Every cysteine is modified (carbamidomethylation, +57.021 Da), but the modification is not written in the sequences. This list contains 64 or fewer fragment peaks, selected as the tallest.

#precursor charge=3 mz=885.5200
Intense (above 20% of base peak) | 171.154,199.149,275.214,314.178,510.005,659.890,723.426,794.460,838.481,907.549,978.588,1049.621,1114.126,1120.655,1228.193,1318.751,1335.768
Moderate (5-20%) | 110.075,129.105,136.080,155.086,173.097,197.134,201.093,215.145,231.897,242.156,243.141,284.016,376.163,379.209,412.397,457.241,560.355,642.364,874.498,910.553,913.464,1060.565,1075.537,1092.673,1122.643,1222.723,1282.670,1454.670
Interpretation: ITGLNVLRIINEPTAAAIAYGLDKK (0.60)
Observed mass: 2653.538 Da
Labelled peaks: 659.89 -> b12-H2O++ | 794.46 -> b15-H2O++ | 874.50 -> b17++ | 1120.66 -> y11 | 1318.75 -> y13

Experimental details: This one is from Homo sapiens. Note that fragmentation was by HCD.